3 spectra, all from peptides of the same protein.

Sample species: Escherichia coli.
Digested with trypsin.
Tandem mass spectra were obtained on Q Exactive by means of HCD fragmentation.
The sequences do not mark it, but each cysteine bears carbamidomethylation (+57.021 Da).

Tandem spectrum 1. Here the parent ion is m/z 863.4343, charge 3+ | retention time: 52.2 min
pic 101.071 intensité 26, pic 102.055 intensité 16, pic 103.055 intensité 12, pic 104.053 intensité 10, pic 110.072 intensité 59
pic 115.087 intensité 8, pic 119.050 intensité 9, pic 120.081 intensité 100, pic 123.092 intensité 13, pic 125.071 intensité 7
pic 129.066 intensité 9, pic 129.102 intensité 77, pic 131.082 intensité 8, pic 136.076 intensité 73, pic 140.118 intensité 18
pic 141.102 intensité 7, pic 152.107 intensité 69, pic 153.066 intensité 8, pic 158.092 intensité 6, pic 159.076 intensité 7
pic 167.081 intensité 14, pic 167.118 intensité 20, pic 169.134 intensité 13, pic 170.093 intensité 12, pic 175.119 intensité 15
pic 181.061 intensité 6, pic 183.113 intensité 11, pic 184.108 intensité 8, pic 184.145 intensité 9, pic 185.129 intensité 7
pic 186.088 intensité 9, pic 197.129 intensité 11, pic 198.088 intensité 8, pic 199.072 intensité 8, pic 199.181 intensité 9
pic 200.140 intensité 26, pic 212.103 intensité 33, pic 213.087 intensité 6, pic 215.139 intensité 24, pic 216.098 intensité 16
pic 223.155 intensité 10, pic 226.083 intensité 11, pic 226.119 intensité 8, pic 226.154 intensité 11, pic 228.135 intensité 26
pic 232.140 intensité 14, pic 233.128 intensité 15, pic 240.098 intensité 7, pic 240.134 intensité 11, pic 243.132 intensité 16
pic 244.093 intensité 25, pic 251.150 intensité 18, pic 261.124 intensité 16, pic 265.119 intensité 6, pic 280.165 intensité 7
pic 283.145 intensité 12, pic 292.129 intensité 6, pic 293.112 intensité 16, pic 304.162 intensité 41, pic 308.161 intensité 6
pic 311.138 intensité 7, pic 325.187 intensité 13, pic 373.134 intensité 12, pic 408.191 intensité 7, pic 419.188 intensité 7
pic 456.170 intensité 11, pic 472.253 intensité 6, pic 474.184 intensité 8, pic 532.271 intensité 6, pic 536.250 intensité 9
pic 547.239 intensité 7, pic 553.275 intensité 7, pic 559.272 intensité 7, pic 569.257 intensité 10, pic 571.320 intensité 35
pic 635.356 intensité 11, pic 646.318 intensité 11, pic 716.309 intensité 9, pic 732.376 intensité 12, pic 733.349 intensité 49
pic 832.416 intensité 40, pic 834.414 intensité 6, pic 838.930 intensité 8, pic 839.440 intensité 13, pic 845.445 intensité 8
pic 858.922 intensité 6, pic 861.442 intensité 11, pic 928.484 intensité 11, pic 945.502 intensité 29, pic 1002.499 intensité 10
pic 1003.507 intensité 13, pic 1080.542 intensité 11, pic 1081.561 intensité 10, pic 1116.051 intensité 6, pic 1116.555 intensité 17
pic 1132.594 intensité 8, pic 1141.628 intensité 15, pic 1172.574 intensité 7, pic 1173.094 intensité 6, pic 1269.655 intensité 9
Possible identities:
- NEETLEPVPYFQK[+68.0262]LVSNIDER	99%
Peak annotations: 175.119 is y1, 304.162 is y2, 419.188 is y3, 532.271 is y4, 646.318 is y5, 733.349 is y6, 832.416 is y7, 945.502 is y8, 1141.628 is y9, 571.320 is y9(2+), 635.356 is y10(2+), 838.930 is y13(2+), 1173.094 is y19(2+), 244.093 is b2, 373.134 is b3, 474.184 is b4, 716.309 is b6, 928.484 is b15(2+), 158.092 is y1-NH3, 408.191 is y7-NH3(2+), 226.083 is b2-H2O, 456.170 is b4-H2O, 569.257 is b5-H2O, 216.098 is a2, 472.253 is int(FQK[+68.0262]), 536.250 is int(PYFQ), 732.376 is int(PYFQK[+68.0262]), 101.071 is imm. Q, 102.055 is imm. E, 120.081 is imm. F, 136.076 is imm. Y, 839.440 is y13(2+)+i

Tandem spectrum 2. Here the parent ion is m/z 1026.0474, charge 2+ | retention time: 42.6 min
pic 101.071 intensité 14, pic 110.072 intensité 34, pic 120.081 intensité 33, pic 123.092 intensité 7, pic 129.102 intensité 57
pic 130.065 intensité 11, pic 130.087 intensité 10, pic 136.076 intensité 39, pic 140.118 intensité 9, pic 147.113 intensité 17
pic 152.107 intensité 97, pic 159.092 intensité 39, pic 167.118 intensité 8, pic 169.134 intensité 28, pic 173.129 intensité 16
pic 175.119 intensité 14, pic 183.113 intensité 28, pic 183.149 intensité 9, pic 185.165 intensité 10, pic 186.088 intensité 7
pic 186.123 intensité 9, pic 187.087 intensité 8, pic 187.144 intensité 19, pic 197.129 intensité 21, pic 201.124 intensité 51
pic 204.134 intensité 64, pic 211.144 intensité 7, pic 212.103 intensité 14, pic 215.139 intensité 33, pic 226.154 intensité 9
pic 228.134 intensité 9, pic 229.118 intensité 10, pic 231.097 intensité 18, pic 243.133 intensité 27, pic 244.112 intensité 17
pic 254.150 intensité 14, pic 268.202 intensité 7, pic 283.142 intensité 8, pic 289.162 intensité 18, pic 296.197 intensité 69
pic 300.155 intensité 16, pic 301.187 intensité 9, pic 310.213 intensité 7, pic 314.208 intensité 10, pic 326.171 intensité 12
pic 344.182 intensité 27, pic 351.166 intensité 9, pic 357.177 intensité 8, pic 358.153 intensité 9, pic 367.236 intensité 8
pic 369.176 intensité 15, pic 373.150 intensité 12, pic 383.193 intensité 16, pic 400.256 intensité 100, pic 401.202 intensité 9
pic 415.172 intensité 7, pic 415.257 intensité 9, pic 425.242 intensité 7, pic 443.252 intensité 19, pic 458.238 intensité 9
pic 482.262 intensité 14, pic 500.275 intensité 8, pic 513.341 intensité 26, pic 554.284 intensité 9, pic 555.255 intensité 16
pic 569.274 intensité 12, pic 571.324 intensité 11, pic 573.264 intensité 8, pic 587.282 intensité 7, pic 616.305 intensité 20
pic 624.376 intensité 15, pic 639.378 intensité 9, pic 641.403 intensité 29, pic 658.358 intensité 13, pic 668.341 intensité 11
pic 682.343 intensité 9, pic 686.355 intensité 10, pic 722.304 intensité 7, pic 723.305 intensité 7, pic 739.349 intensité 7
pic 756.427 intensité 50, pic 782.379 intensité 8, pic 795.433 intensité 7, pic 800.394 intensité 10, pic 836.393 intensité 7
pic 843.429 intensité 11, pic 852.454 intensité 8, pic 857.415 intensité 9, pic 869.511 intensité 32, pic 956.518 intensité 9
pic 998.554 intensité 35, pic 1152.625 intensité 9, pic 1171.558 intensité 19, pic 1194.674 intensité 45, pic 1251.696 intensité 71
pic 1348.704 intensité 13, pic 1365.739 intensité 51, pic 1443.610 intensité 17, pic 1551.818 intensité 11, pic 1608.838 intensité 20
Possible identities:
- VTIEGWNGPVEIDQIK[+68.0262]GK	99%
Peak annotations: 147.113 is y1, 204.134 is y2, 400.256 is y3, 513.341 is y4, 641.403 is y5, 756.427 is y6, 869.511 is y7, 998.554 is y8, 1194.674 is y10, 1251.696 is y11, 1365.739 is y12, 1551.818 is y13, 1608.838 is y14, 201.124 is b2, 314.208 is b3, 443.252 is b4, 500.275 is b5, 686.355 is b6, 800.394 is b7, 857.415 is b8, 129.102 is y1-H2O, 130.087 is y1-NH3, 186.123 is y2-H2O, 624.376 is y5-NH3, 1348.704 is y12-NH3, 183.113 is b2-H2O, 296.197 is b3-H2O, 425.242 is b4-H2O, 482.262 is b5-H2O, 668.341 is b6-H2O, 782.379 is b7-H2O, 173.129 is a2, 415.257 is a4, 658.358 is a6, 169.134 is int(PV-CO), 187.144 is int(TI-CO), 197.129 is int(PV), 215.139 is int(TI), 226.154 is int(K[+68.0262]G-CO), 229.118 is int(VE), 243.133 is int(IE), 254.150 is int(K[+68.0262]G), 300.155 is int(IEG), 310.213 is int(IK[+68.0262]), 326.171 is int(PVE), 344.182 is int(TIE), 357.177 is int(IDQ), 358.153 is int(GWN), 367.236 is int(IK[+68.0262]G), 373.150 is int(EGW), 383.193 is int(GPVE), 401.202 is int(TIEG), 415.172 is int(GWNG), 554.284 is int(PVEID), 682.343 is int(PVEIDQ), 101.071 is imm. Q, 159.092 is imm. W

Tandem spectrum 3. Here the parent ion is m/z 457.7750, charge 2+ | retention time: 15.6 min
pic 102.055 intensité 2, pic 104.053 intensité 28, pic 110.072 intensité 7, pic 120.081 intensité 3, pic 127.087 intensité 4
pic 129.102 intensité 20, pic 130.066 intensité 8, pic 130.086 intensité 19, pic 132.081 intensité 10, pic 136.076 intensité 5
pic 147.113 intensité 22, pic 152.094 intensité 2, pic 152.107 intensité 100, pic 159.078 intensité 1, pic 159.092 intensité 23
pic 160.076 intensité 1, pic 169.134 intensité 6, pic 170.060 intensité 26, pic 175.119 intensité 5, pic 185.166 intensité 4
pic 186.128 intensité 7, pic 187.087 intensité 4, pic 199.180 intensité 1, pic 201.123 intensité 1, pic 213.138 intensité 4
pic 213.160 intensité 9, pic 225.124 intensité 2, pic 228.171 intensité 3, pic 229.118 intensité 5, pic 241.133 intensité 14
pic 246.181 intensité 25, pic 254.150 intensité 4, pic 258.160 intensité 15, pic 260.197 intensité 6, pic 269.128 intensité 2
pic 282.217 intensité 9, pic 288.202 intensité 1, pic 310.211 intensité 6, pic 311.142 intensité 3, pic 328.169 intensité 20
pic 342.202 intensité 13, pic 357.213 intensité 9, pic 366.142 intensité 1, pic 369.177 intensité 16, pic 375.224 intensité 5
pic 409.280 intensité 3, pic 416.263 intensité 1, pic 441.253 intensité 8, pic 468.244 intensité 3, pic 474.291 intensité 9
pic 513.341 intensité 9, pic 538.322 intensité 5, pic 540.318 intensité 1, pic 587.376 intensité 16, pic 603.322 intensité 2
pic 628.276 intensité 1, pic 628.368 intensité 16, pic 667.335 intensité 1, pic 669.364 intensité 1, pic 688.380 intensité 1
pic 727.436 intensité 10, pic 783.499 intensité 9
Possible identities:
- MK[+68.0262]IVEVK	99%
Peak annotations: 147.113 is y1, 246.181 is y2, 375.224 is y3, 474.291 is y4, 587.376 is y5, 783.499 is y6, 328.169 is b2, 441.253 is b3, 540.318 is b4, 669.364 is b5, 129.102 is y1-H2O, 130.086 is y1-NH3, 228.171 is y2-H2O, 357.213 is y3-H2O, 311.142 is b2-NH3, 342.202 is int(IVE), 409.280 is int(K[+68.0262]IV), 538.322 is int(K[+68.0262]IVE), 102.055 is imm. E, 104.053 is imm. M

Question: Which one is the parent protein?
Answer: Uracil phosphoribosyltransferase (upp, P0A8F2).

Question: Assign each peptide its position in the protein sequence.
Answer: MKIVEVK (1-7), VTIEGWNGPVEIDQIKGK (52-69), NEETLEPVPYFQKLVSNIDER (104-124).

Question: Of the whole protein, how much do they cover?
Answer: Sequence coverage is 22% (46 of 208 residues).